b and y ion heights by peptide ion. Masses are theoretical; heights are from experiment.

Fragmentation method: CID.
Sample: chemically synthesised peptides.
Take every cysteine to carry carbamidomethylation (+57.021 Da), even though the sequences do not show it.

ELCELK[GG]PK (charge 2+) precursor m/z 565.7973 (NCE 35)
243.1339|100 b2,
244.1656|999 y2,
300.1974|20 y4^2+,
403.1646|190 b3,
444.2182|130 b6^2+,
444.7340|569 y6^2+,
486.3035|899 y3,
492.7446|30 b7^2+,
501.2761|290 y7^2+,
532.2072|180 b4,
599.3875|480 y4,
645.2913|240 b5,
728.4301|400 y5,
887.4291|450 b6,
888.4608|350 y6,
984.4819|130 b7

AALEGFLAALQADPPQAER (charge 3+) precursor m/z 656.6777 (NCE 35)
256.1656|30 b3,
300.6586|50 y5^2+,
304.1616|20 y2,
349.1850|719 y6^2+,
375.1987|50 y3,
385.2082|90 b4,
406.6985|110 y7^2+,
442.2296|80 b5,
503.2572|30 y4,
506.2463|150 y9^2+,
562.7884|130 y10^2+,
589.2980|300 b6,
598.3069|190 y11^2+,
600.3100|280 y5,
633.8255|220 y12^2+,
690.3675|210 y13^2+,
697.3628|999 y6,
702.3821|210 b7,
763.9017|40 y14^2+,
773.4192|270 b8,
792.4125|110 y15^2+,
812.3897|539 y7,
844.4564|310 b9,
856.9338|70 y16^2+,
883.4268|290 y8,
913.4758|80 y17^2+,
957.5404|200 b10,
1011.4854|50 y9,
1085.5990|100 b11,
1156.6361|60 b12,
1271.6631|220 b13

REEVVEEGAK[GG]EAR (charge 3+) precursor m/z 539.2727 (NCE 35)
175.1190|110 y1,
246.1561|260 y2,
257.6346|20 b4^2+,
286.1510|20 b2,
307.1689|50 b5^2+,
309.1719|230 y4^2+,
344.6905|270 y5^2+,
371.6901|230 b6^2+,
373.2012|410 y6^2+,
375.1987|579 y3,
415.1936|120 b3,
436.2114|140 b7^2+,
437.7225|250 y7^2+,
464.7222|130 b8^2+,
500.2407|120 b9^2+,
502.2438|609 y8^2+,
551.7780|20 y9^2+,
601.3122|30 y10^2+,
613.3304|999 b5,
617.3365|629 y4,
621.3097|90 b10^2+,
665.8335|20 y11^2+,
685.8309|70 b11^2+,
688.3737|280 y5,
721.3495|140 b12^2+,
730.3548|30 y12^2+,
742.3730|909 b6,
745.3951|669 y6,
871.4156|390 b7,
874.4377|220 y7,
928.4371|180 b8,
999.4742|160 b9,
1003.4803|80 y8

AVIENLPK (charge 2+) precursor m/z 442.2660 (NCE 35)
147.1128|43 y1,
171.1128|630 b2,
244.1656|174 y2,
284.1969|65 b3,
357.2496|434 y3,
413.2395|43 b4,
471.2926|43 y4,
527.2824|22 b5,
600.3351|195 y5,
640.3665|109 b6,
713.4192|999 y6

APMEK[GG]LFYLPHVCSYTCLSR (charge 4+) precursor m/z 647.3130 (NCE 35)
262.1510|50 y2,
268.1365|30 y4^2+,
300.1376|30 b3,
318.6603|60 y5^2+,
336.1627|30 b5^2+,
375.2350|140 y3,
392.7047|160 b6^2+,
400.1920|20 y6^2+,
428.1938|20 y10^3+,
429.1802|90 b4,
443.7080|100 y7^2+,
460.5447|10 y11^3+,
466.2390|280 b7^2+,
481.2481|20 b11^3+,
498.2393|40 y12^3+,
514.2709|20 b12^3+,
523.7233|50 y8^2+,
535.2657|799 y4,
547.7706|110 b8^2+,
552.5938|90 y13^3+,
567.6144|70 b13^3+,
573.2575|50 y9^2+,
596.6251|50 b14^3+,
601.6166|290 y14^3+,
604.3126|290 b9^2+,
636.3134|430 y5,
639.3113|20 y15^3+,
650.9796|20 b15^3+,
671.3181|130 b5,
684.6621|210 b16^3+,
690.3134|809 y11^2+,
720.0239|100 y16^3+,
721.3685|80 b11^2+,
738.0057|40 b17^3+,
746.8554|260 y12^2+,
763.0381|70 y17^3+,
770.9026|40 b12^2+,
775.7003|50 b18^3+,
784.4022|220 b6,
799.3767|60 y6,
804.7110|20 b19^3+,
806.7183|60 y18^3+,
828.3871|999 y13^2+,
839.0692|120 y19^3+,
850.9180|60 b13^2+,
886.4088|100 y7,
894.4340|320 b14^2+,
901.9213|290 y14^2+,
931.4706|60 b7,
958.4633|50 y15^2+,
975.9657|210 b15^2+,
1026.4895|70 b16^2+,
1046.4393|40 y8,
1094.5339|20 b8,
1106.5049|30 b17^2+,
1207.6180|10 b9

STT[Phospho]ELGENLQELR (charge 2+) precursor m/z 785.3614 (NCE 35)
288.2030|120 y2,
370.1010|20 b3,
386.7192|10 y6^2+,
417.2456|280 y3,
479.7513|20 y8^2+,
499.1436|130 b4,
536.2933|30 y9^2+,
545.3042|350 y4,
600.8146|30 y10^2+,
612.2277|150 b5,
658.3882|170 y5,
669.2491|40 b6,
691.3216|300 y11^2+,
741.8454|90 y12^2+,
772.4312|390 y6,
798.2917|20 b7,
901.4738|170 y7,
912.3347|30 b8,
958.4952|999 y8,
1025.4187|70 b9,
1071.5793|330 y9,
1153.4773|50 b10,
1200.6219|60 y10,
1282.5199|50 b11,
1381.6359|10 y11,
1395.6039|70 b12

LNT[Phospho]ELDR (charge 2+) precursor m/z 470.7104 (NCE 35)
175.1190|350 y1,
228.1343|779 b2,
266.6399|10 y4^2+,
290.1459|619 y2,
357.1469|40 y5^2+,
403.2299|989 y3,
409.1483|519 b3,
414.1684|669 y6^2+,
532.2725|999 y4,
538.1909|230 b4,
651.2750|90 b5,
713.2866|609 y5,
766.3019|200 b6,
827.3295|340 y6

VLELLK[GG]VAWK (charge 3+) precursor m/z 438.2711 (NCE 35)
147.1128|60 y1,
213.1598|320 b2,
252.1525|20 y4^2+,
333.1921|210 y2,
342.2024|250 b3,
373.2214|539 y5^2+,
404.2292|400 y3,
405.7578|220 b6^2+,
429.7634|180 y6^2+,
455.2864|170 b4,
486.3055|210 y7^2+,
490.8106|10 b8^2+,
503.2976|569 y4,
550.8268|999 y8^2+,
568.3705|250 b5,
583.8502|20 b9^2+,
607.3688|749 y9^2+,
745.4355|70 y5,
810.5084|50 b6,
858.5196|30 y6,
971.6036|10 y7

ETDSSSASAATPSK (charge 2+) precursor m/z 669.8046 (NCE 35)
234.1448|71 y2,
331.1976|571 y3,
410.2140|24 y9^2+,
432.2453|619 y4,
433.1565|166 b4,
497.2460|71 y11^2+,
503.2824|214 y5,
520.1885|71 b5,
554.7595|143 y12^2+,
574.3195|380 y6,
605.2833|309 y13^2+,
607.2206|190 b6,
661.3515|999 y7,
732.3887|214 y8,
765.2897|71 b8,
819.4207|380 y9,
836.3268|71 b9,
906.4527|309 y10,
907.3640|309 b10,
993.4847|71 y11,
1008.4116|238 b11,
1108.5117|119 y12,
1192.4965|48 b13

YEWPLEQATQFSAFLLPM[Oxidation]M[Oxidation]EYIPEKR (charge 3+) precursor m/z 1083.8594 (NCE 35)
479.1925|61 b3,
529.3093|73 y4,
642.3933|12 y5,
663.3151|171 y10^2+,
689.3293|12 b5,
719.8571|73 y11^2+,
805.4567|24 y6,
818.3719|49 b6,
885.4519|24 y14^2+,
928.9679|12 y15^2+,
934.4993|12 y7,
946.4305|49 b7,
1002.5021|97 y16^2+,
1017.4677|61 b8,
1066.5314|195 y17^2+,
1117.0552|97 y18^2+,
1118.5153|73 b9,
1152.5737|122 y19^2+,
1216.6030|171 y20^2+,
1246.5739|24 b10,
1281.1244|134 y21^2+,
1325.6228|85 y10,
1337.6664|97 y22^2+,
1386.1927|999 y23^2+,
1393.6423|24 b11,
1438.7069|24 y11,
1480.6743|73 b12,
1551.7909|12 y12,
1924.9480|24 b16

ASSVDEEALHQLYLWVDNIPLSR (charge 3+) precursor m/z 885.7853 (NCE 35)
407.7245|10 y7^2+,
460.2038|10 b5,
472.2878|380 y4,
520.2382|20 b10^2+,
550.2984|50 y9^2+,
584.2675|20 b11^2+,
585.3719|60 y5,
589.2464|20 b6,
606.8404|40 y10^2+,
640.8095|30 b12^2+,
688.3721|30 y11^2+,
699.4148|70 y6,
718.2890|30 b7,
722.3412|100 b13^2+,
744.9141|20 y12^2+,
778.8832|90 b14^2+,
808.9434|20 y13^2+,
814.4418|250 y7,
871.9229|210 b15^2+,
877.4728|60 y14^2+,
913.5101|180 y8,
921.4570|170 b16^2+,
934.0149|20 y15^2+,
969.5334|10 y16^2+,
978.9705|40 b17^2+,
1035.9919|80 b18^2+,
1039.4691|10 b10,
1092.5341|999 b19^2+,
1098.5760|10 y18^2+,
1099.5895|120 y9,
1141.0604|20 b20^2+,
1156.0895|20 y19^2+,
1167.5277|10 b11,
1197.6024|40 b21^2+,
1205.6237|20 y20^2+,
1212.6736|40 y10,
1241.1184|30 b22^2+,
1280.6117|40 b12,
1375.7368|30 y11,
1443.6750|40 b13,
1556.7592|60 b14,
1742.8384|10 b15